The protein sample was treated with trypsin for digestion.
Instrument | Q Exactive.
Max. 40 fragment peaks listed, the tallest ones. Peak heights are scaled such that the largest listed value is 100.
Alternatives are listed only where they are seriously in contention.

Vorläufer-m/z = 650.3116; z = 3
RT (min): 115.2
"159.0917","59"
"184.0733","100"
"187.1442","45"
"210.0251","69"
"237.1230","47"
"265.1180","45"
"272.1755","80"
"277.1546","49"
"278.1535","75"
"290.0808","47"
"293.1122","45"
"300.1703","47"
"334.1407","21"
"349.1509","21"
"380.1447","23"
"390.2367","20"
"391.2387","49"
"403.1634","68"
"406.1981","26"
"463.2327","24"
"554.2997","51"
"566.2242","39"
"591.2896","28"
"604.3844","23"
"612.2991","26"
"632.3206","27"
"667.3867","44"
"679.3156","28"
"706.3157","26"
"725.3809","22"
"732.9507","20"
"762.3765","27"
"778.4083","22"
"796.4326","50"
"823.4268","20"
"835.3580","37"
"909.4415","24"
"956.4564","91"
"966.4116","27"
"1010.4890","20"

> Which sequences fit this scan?
WLYESSNIC[Carbamidomethyl]ELYLMK, probability 99%

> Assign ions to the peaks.
159.0917 → immonium W
272.1755 → a2
278.1535 → y2
300.1703 → b2
380.1447 → internal-YES
390.2367 → internal-LYL
391.2387 → y3
403.1634 → internal-IC[Carbamidomethyl]E
406.1981 → internal-LYE
463.2327 → b3
554.2997 → y4
566.2242 → internal-C[Carbamidomethyl]ELY
667.3867 → y5
679.3156 → b5
778.4083 → y6-H2O
796.4326 → y6
956.4564 → y7

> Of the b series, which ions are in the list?
b2, b3 and b5.